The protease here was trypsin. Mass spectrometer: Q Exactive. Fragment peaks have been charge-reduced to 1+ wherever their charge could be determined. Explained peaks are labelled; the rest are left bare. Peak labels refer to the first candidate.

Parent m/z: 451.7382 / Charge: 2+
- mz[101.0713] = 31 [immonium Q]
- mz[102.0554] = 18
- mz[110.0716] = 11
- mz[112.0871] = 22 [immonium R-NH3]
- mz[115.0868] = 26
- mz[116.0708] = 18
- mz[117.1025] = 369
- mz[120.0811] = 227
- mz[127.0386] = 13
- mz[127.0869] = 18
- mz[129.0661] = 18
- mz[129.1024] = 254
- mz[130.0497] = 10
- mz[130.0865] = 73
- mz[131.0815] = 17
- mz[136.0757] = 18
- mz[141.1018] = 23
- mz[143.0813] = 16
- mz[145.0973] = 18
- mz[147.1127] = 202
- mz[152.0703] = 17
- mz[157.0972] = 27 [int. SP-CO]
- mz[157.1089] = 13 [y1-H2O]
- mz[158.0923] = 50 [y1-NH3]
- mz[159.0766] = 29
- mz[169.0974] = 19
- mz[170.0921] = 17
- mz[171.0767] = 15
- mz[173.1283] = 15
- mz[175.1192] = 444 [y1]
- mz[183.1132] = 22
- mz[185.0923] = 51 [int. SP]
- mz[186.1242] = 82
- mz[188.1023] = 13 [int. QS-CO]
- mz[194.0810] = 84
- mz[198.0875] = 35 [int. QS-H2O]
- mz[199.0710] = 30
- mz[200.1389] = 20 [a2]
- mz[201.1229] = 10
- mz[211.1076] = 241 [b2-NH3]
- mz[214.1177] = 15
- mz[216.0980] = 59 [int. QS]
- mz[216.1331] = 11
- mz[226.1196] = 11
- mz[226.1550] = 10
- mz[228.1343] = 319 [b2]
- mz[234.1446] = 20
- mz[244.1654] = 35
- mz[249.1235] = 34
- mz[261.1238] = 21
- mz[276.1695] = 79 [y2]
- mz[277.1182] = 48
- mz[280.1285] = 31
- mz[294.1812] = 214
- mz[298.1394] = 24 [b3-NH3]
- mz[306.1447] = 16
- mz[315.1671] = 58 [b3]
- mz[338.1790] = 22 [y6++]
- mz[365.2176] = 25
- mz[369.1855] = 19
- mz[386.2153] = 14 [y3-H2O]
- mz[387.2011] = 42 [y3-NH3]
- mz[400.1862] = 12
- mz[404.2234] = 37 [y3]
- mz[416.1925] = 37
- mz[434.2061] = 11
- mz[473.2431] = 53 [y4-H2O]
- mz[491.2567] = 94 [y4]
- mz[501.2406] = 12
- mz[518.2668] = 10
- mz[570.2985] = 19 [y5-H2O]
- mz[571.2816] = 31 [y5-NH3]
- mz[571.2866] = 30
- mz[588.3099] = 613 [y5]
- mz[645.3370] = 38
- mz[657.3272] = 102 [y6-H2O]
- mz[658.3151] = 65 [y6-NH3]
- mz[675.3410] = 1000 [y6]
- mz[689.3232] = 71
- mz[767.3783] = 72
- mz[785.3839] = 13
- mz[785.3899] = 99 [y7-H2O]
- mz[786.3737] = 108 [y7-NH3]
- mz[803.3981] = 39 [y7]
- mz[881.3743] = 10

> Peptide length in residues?
8 residues long.

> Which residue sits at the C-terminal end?
R, that is, arginine.

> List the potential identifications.
VQSPSQTR - 0.99

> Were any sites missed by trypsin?
No.

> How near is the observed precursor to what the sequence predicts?
Error +0.1 ppm vs. calculated m/z 451.7381.